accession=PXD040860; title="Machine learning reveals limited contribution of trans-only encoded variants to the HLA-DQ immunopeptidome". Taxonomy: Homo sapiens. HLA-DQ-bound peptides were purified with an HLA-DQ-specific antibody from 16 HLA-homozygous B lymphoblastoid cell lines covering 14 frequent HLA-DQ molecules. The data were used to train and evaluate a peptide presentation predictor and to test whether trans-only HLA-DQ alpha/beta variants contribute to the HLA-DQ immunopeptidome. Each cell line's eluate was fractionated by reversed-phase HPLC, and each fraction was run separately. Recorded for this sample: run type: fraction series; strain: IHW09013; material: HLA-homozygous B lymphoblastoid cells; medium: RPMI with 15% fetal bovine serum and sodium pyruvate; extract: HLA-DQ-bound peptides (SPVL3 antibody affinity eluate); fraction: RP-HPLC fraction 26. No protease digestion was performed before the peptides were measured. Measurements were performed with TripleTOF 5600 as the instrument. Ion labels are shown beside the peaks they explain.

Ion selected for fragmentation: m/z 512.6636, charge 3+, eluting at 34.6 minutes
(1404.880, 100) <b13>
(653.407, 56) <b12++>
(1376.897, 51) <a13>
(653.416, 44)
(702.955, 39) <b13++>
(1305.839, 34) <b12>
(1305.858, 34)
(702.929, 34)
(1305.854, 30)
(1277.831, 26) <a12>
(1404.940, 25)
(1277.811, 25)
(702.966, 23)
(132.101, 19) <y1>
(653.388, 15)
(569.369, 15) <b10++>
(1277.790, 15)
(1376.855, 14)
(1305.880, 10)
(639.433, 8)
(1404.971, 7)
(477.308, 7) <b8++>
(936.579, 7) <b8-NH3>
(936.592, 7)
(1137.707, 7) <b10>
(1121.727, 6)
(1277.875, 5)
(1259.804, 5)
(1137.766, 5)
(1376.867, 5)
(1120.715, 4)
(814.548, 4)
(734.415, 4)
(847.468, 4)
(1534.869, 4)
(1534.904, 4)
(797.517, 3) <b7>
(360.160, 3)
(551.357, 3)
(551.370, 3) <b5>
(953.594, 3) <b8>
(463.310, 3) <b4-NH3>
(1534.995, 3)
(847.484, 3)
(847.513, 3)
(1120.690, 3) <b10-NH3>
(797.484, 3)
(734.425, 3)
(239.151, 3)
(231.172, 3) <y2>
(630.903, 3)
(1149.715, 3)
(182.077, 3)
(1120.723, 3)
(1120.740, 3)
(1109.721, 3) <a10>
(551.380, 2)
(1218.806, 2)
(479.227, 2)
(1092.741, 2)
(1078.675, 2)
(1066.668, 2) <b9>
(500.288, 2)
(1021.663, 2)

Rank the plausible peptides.
#1 RPIIAFVRLAPAVL 99%